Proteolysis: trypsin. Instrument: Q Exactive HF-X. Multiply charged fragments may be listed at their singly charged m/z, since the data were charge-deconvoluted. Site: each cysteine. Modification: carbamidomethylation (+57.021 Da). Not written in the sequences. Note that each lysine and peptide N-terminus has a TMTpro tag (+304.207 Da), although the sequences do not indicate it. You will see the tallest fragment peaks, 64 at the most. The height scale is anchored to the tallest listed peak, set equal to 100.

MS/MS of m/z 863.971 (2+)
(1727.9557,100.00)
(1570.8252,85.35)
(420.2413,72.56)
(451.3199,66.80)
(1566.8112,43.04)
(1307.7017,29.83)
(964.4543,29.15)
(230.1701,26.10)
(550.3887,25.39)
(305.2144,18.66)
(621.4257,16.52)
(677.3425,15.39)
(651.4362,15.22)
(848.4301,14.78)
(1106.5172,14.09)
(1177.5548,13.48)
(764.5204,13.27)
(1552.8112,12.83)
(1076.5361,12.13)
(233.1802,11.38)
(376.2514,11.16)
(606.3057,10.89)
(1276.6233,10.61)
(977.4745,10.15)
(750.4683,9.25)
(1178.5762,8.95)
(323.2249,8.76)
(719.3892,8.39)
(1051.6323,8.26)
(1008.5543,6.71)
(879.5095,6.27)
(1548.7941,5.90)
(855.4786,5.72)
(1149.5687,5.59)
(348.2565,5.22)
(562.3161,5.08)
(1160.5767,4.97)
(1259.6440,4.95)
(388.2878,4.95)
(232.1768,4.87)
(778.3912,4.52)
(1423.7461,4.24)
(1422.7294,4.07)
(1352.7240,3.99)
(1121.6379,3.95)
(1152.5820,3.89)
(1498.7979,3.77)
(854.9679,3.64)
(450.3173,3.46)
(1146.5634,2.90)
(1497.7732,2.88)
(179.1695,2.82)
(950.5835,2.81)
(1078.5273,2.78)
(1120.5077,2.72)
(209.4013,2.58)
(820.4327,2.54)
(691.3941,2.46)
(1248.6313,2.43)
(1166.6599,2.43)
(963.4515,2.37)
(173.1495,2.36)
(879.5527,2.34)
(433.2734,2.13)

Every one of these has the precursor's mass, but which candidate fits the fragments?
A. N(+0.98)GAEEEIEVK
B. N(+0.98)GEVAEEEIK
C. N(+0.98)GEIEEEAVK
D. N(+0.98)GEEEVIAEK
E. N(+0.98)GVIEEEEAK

C (N(+0.98)GEIEEEAVK). Matched fragment ions of the b and y series: 7 for A, 6 for B, 16 for C, 8 for D and 5 for E.

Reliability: 99%
Assignments: 420.24 -> b1, 451.32 -> y1, 1307.70 -> y9, 550.39 -> y2, 305.21 -> intact tag, 621.43 -> y3, 848.43 -> b5, 1106.52 -> b7, 1177.55 -> b8, 606.31 -> b3, 1276.62 -> b9, 977.47 -> b6, 750.47 -> y4, 719.39 -> b4, 1008.55 -> y6, 879.51 -> y5, 1121.64 -> y7, 854.97 -> prec-H2O++, 1078.53 -> a7, 820.43 -> a5, 691.39 -> a4, 1248.63 -> a9